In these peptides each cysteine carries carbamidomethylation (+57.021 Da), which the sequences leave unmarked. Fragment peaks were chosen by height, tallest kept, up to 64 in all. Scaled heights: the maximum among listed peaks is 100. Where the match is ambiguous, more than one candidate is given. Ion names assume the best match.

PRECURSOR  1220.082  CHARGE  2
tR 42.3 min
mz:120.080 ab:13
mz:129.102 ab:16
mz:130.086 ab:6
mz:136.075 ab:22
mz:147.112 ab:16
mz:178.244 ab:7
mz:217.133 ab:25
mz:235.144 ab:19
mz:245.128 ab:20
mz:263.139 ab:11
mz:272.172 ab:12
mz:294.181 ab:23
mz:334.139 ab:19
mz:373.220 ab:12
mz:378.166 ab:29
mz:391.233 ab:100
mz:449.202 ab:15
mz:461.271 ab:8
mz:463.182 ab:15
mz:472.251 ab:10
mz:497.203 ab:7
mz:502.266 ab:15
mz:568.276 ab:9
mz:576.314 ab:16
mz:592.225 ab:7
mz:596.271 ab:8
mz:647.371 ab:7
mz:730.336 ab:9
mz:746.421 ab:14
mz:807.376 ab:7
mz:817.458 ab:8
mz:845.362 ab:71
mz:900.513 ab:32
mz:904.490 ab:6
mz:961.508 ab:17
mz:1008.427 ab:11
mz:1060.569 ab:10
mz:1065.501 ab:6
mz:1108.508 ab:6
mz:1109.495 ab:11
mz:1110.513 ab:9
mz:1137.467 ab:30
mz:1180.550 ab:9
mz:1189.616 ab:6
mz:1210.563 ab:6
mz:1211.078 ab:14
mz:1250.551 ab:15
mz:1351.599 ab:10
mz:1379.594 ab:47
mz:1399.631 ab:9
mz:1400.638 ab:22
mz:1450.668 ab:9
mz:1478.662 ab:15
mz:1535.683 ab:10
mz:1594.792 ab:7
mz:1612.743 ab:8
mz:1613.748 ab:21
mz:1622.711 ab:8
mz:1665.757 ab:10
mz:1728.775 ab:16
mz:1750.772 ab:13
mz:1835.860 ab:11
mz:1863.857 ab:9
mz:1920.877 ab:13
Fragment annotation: [(147.112, "y1 +K"), (294.181, "y2 +F"), (391.233, "y3 +P"), (576.314, "y5 +GQ"), (746.421, "y7 +GL"), (817.458, "y8 +A"), (904.490, "y9 +S"), (961.508, "y10 +G"), (1060.569, "y11 +V"), (1189.616, "y12 +E"), (472.251, "b4"), (730.336, "b6 +EE"), (845.362, "b7 +D"), (1008.427, "b8 +Y"), (1137.467, "b9 +E"), (1250.551, "b10 +L"), (1379.594, "b11 +E"), (1478.662, "b12 +V"), (1535.683, "b13 +G"), (1622.711, "b14 +S"), (1750.772, "b16 +AG"), (1863.857, "b17 +L"), (1920.877, "b18 +G"), (129.102, "y1-18"), (130.086, "y1-17"), (373.220, "y3-18"), (502.266, "y4-17"), (1351.599, "a11"), (1450.668, "a12"), (1835.860, "a17"), (1211.078, "parent-18^2+"), (217.133, "PF-28 internal"), (245.128, "PF internal"), (120.080, "immonium F"), (136.075, "immonium Y")]
Candidate: LSRDEEDYELEVGSAGLGQPFK
Confidence: firm, 99%
PTMs: none
Molecular formula: C106H163N27O39
Monoisotopic mass: 2438.1601 Da
Matched intensity: 65%
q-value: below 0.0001
Species: Prevotella intermedia
Observed mass: 2438.149 Da

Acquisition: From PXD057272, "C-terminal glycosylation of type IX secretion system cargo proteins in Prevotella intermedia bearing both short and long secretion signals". Sample from Prevotella intermedia ATCC 25611 = DSM 20706. The sample: strain: ATCC 25611; medium: brain-heart infusion and tryptic soy broth with hemin, vitamin K and cysteine; time: 24 h growth. Protein cleavage by trypsin. The instrument was Orbitrap Fusion Lumos.